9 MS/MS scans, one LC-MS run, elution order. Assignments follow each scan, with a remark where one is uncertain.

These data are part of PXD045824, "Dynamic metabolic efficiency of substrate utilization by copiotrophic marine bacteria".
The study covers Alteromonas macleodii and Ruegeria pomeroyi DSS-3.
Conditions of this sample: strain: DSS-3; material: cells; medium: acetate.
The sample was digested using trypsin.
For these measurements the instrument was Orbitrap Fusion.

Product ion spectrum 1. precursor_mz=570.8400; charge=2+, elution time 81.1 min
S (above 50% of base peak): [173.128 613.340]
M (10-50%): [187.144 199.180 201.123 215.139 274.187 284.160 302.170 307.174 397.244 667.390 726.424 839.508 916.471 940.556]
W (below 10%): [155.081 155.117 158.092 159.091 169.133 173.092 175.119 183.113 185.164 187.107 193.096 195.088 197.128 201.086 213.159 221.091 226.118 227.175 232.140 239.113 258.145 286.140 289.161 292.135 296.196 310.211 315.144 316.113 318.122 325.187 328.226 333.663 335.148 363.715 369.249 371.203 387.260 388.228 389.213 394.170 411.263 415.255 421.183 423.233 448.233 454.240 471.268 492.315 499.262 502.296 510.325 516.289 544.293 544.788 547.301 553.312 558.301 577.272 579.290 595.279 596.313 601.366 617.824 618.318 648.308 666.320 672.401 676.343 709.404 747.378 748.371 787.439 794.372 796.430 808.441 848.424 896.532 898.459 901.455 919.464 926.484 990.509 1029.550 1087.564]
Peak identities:
y1 +R: 175.119
y2 +G: 232.140
y3 +G: 289.161
y4 +V: 388.228
y5 +Q: 516.289
y6 +P: 613.340
y6(2+): 307.174
y7 +L: 726.424
y7(2+): 363.715
y8 +I: 839.508
y9 +T: 940.556
b2 +TV: 201.123
b3 +T: 302.170
b4 +I: 415.255
y1-NH3: 158.092
y4-NH3: 371.203
y5-NH3: 499.262
y6-NH3: 596.313
y7-NH3: 709.404
b2-H2O: 183.113
b3-H2O: 284.160
b4-H2O: 397.244
b5-H2O: 510.325
a2: 173.128
a4: 387.260
int(TI-CO): 187.144
int(TI-H2O): 197.128
int(IL-CO): 199.180
int(TI): 215.139
int(PQ): 226.118
int(IL): 227.175
int(PQV): 325.187
ID: TVTILPQVGGR 0.99

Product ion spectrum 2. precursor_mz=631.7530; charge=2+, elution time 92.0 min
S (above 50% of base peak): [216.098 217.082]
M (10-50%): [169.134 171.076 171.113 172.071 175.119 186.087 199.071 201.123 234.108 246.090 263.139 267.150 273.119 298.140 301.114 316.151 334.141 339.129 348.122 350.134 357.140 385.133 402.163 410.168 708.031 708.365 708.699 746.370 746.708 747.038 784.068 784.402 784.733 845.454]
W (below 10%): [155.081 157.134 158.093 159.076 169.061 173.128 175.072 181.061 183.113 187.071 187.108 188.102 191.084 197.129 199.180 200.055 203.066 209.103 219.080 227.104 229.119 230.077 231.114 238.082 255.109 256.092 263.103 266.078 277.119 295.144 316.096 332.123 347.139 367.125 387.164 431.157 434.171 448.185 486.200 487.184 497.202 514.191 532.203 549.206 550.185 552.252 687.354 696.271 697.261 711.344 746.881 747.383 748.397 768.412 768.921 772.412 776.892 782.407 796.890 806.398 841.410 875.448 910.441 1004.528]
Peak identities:
y2 +NT: 234.108
b2 +TN: 216.098
b3 +G: 273.119
b4 +E: 402.163
y2-NH3: 217.082
y3-H2O: 347.139
y3-NH3: 348.122
y4-H2O: 434.171
y5-H2O: 549.206
y5-NH3: 550.185
y6-H2O: 696.271
y6-NH3: 697.261
b2-NH3: 199.071
b3-H2O: 255.109
b3-NH3: 256.092
b4-NH3: 385.133
b5-NH3: 532.203
a2: 188.102
int(NGE): 301.114
int(FDS-H2O): 332.123
int(GEF): 334.141
int(FDS): 350.134
int(FFD): 410.168
int(NGEF): 448.185
int(FFDS): 497.202
ID: TNGEFFDSMNT 0.90

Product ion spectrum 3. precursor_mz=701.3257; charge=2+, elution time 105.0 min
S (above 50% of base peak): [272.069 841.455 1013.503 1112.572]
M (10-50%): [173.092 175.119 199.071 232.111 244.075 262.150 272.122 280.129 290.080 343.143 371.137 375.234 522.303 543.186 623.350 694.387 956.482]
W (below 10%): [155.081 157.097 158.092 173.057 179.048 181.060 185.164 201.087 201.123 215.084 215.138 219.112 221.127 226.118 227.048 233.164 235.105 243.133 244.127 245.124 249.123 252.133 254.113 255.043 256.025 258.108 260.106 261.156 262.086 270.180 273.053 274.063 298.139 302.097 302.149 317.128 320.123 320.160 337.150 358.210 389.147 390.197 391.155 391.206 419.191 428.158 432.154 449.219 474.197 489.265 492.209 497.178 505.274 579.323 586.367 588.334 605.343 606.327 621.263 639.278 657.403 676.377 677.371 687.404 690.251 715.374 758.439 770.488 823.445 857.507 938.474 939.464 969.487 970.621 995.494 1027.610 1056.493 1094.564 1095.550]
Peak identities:
y1 +R: 175.119
y2 +S: 262.150
y3 +I: 375.234
y4 +F: 522.303
y5 +T: 623.350
y6 +A: 694.387
y7 +F: 841.455
y8 +D: 956.482
y9 +G: 1013.503
y10 +V: 1112.572
b2 +EC[Carbamidomethyl]: 290.080
b3 +V: 389.147
y1-NH3: 158.092
y2-NH3: 245.124
y3-NH3: 358.210
y4-NH3: 505.274
y5-H2O: 605.343
y5-NH3: 606.327
y6-H2O: 676.377
y7-H2O: 823.445
y8-H2O: 938.474
y9-H2O: 995.494
y10-H2O: 1094.564
y10-NH3: 1095.550
b2-H2O: 272.069
b3-H2O: 371.137
b4-H2O: 428.158
b5-H2O: 543.186
b6-H2O: 690.251
a2: 262.086
int(AT-H2O): 155.081
int(VG): 157.097
int(GD): 173.057
int(AT): 173.092
int(IS): 201.123
int(FA): 219.112
int(TF-CO): 221.127
int(C[Carbamidomethyl]V-CO): 232.111
int(TF): 249.123
int(C[Carbamidomethyl]V): 260.106
int(VGD): 272.122
int(FAT-H2O): 302.149
int(C[Carbamidomethyl]VG): 317.128
int(GDF): 320.123
int(FAT): 320.160
int(VGDF): 419.191
int(C[Carbamidomethyl]VGD): 432.154
ID: EC[Carbamidomethyl]VGDFATFISR 0.99

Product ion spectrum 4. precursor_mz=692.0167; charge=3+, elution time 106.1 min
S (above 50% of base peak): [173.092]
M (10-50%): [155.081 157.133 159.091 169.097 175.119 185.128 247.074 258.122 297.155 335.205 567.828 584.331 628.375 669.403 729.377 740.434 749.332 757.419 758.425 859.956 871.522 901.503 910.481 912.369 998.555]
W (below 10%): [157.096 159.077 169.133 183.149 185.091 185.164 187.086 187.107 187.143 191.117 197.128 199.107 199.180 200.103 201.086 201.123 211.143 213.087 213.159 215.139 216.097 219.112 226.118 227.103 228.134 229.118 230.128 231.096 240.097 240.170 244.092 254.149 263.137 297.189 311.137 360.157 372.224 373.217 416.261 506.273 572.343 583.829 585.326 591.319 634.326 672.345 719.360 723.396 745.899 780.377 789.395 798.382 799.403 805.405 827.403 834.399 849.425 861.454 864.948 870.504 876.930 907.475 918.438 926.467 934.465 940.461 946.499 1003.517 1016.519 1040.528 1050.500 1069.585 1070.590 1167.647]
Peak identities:
y2 +PG: 173.092
b2 +GP: 155.081
b8: 798.382
b10 +AA: 940.461
b8-H2O: 780.377
a3: 240.170
ID: GPLC[Carbamidomethyl]AADLAALPLHSAQNTPG 0.60; alternatively another sequence or form 0.40

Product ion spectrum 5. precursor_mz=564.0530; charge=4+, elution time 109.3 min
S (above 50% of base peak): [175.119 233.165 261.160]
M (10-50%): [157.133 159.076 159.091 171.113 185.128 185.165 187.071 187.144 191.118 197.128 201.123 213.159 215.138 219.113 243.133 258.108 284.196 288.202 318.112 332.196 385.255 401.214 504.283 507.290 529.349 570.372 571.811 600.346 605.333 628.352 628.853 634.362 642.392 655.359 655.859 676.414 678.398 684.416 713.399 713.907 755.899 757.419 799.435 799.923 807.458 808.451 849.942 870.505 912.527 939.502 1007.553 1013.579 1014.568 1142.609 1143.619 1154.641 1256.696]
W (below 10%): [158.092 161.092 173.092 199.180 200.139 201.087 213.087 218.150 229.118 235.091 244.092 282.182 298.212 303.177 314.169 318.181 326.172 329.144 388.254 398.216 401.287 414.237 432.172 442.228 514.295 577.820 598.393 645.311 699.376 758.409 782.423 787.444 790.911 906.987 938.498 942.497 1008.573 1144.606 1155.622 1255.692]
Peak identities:
y1 +R: 175.119
y3 +PE: 401.214
y4 +L: 514.295
y5 +K: 642.392
y6 +D: 757.419
y7 +L: 870.505
y8 +H: 1007.553
y8(2+): 504.283
y9 +F: 1154.641
y9(2+): 577.820
y10(2+) +I: 634.362
y12(2+) +NE: 755.899
y14(2+) +TS: 849.942
b3 +GAE: 258.108
b5 +LA: 442.228
y1-NH3: 158.092
y13-NH3(2+): 790.911
a5: 414.237
int(LAI): 298.212
int(AEL): 314.169
int(IFH): 398.216
int(TSNE): 432.172
ID: GAELAITSNEIFHLDKLPER 0.99
Likely also present: LFAVLETLDNGKPIR, 3+, precursor 562.66. Ions: b2 261.160, y2 288.202, b3 332.196, y3 385.255, y5 570.372, y6 684.416, y8 912.527, y9 1013.579, y10 1142.609, y11 1255.692

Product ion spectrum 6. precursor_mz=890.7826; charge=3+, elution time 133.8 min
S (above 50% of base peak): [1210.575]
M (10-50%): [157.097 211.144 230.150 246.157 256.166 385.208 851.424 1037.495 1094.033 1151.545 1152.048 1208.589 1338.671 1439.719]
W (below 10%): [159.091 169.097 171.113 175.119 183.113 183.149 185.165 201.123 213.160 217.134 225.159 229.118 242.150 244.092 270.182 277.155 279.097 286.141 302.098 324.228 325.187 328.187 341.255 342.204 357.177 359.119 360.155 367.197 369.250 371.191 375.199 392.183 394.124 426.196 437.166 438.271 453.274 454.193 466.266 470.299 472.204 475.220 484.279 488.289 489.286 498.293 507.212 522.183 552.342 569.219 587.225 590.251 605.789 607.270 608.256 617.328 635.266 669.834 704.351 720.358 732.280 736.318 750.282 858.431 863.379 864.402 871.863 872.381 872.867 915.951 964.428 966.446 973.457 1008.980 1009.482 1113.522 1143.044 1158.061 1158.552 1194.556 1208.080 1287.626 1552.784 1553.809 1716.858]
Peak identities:
y1 +R: 175.119
y2 +A: 246.157
y3 +E: 375.199
y4 +L: 488.289
y5 +E: 617.328
y6 +S: 704.351
y7 +F: 851.424
y8 +D: 966.446
y9 +F: 1113.522
y10 +P: 1210.575
y10(2+): 605.789
y11 +K: 1338.671
y11(2+): 669.834
y12 +T: 1439.719
y12(2+): 720.358
y13 +L: 1552.784
y14(2+) +Y: 858.431
y15(2+) +D: 915.951
y16(2+) +D: 973.457
y17(2+) +A: 1008.980
y18(2+) +G: 1037.495
y19(2+) +L: 1094.033
y20(2+) +D: 1151.545
y21(2+) +L: 1208.080
b2 +VG: 157.097
b3 +V: 256.166
b4 +L: 369.250
b5 +D: 484.279
y8-NH3(2+): 475.220
y20-NH3(2+): 1143.044
b5-H2O: 466.266
a4: 341.255
int(LG): 171.113
int(VL-CO): 185.165
int(LD-CO): 201.123
int(VL): 213.160
int(LD): 229.118
int(TK): 230.150
int(LGA): 242.150
int(GAD): 244.092
int(GVL): 270.182
int(YL): 277.155
int(DY): 279.097
int(DLG): 286.141
int(ADD): 302.098
int(VLD): 328.187
int(LDL): 342.204
int(DLGA): 357.177
int(GADD): 359.119
int(PFD): 360.155
int(GVLD): 385.208
int(DYL): 392.183
int(DDY): 394.124
int(DDYL): 507.212
y20(2+) iso1: 1152.048
y21(2+) iso1: 1208.589
ID: VGVLDLGADDYLTKPFDFSELEAR 0.99

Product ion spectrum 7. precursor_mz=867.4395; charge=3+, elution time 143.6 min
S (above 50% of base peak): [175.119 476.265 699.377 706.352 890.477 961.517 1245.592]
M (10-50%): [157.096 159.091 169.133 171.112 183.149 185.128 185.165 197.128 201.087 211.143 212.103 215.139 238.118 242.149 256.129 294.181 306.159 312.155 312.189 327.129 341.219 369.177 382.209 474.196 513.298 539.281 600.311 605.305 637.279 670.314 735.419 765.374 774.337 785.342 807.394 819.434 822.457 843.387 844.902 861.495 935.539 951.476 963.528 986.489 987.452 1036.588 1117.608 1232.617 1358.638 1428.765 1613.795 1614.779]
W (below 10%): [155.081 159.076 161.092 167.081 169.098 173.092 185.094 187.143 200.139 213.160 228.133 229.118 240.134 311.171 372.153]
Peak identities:
y1 +R: 175.119
y2 +M: 306.159
y4 +GL: 476.265
y5 +E: 605.305
y6 +T: 706.352
y7 +L: 819.434
y8 +A: 890.477
y9 +A: 961.517
y11 +GV: 1117.608
y12 +D: 1232.617
y14 +PV: 1428.765
y19(2+): 951.476
b7: 699.377
int(PG): 155.081
int(GV): 157.096
int(PV-CO): 169.133
int(TA): 173.092
int(LP-CO): 183.149
int(AL): 185.128
int(LT-CO): 187.143
int(PV): 197.128
int(LP): 211.143
int(PGG): 212.103
int(LT): 215.139
int(AGV): 228.133
int(PVD): 312.155
int(PGGD): 327.129
int(GVAL): 341.219
int(PVDG): 369.177
int(PGGDF): 474.196
int(PVDGVA): 539.281
imm. W: 159.091
ID: WTAGVALPGGDFPVDGVAALTEGLMR 0.90
Likely also present: AVALGAQHILLGDAEIVAAGGQENMTLSPHAAALR, 4+, precursor 867.21. Ions: b2 171.112, b3 242.149, y8 822.457, b9 861.495, y9 935.539, y10 1036.588

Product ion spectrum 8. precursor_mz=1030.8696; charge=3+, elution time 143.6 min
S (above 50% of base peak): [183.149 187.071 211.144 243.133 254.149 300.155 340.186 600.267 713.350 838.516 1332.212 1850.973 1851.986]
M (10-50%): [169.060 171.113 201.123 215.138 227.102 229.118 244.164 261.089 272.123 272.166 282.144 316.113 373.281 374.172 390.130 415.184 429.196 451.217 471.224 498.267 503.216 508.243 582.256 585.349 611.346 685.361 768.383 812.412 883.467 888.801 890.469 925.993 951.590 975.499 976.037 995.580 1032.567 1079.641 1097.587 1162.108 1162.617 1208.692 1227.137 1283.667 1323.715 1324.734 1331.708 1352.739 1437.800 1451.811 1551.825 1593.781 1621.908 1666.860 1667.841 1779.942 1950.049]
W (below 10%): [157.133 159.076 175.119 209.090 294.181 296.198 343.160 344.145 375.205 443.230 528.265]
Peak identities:
y3 +LLK: 373.281
y5 +PD: 585.349
y7 +PR: 838.516
y8 +L: 951.590
y10 +GA: 1079.641
y11 +E: 1208.692
y12 +D: 1323.715
y14 +DL: 1551.825
y15 +D: 1666.860
y16 +L: 1779.942
y16(2+): 890.469
y17 +A: 1850.973
y17(2+): 925.993
y18 +V: 1950.049
y21(2+) +MEL: 1162.108
y24(2+) +PIE: 1331.708
b2 +EG: 187.071
b3 +I: 300.155
b4 +E: 429.196
b7 +PIE: 768.383
b2-H2O: 169.060
b3-H2O: 282.144
b5-H2O: 508.243
a2: 159.076
a3: 272.166
int(IEP): 340.186
int(LDD): 344.145
int(IEM): 374.172
int(EME): 390.130
int(PIEM): 471.224
int(IEME): 503.216
int(PIEME): 600.267
int(PIEMEL): 713.350
y24(2+) iso1: 1332.212
y17 iso1: 1851.986
ID: EGIEPIEMELVALDDLDEGALPRPDLLK 0.99

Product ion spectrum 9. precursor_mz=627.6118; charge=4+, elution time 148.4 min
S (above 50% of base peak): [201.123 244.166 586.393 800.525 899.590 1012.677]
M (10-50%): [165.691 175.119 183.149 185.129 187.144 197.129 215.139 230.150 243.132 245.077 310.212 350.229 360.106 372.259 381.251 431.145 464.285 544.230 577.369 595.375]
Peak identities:
y2 +PK: 244.166
y3 +K: 372.259
y5 +LT: 586.393
y7 +TI: 800.525
y8 +V: 899.590
y9 +L: 1012.677
b3 +LPV: 310.212
b6 +LAT: 595.375
b6-H2O: 577.369
a2: 183.149
int(LA): 185.129
int(TL-CO): 187.144
int(PV): 197.129
int(VT): 201.123
int(TL): 215.139
int(TK): 230.150
int(LE): 243.132
int(ED): 245.077
int(DED): 360.106
int(PVLA): 381.251
ID: LPVLATLEDLDEDALVTILTKPK 0.90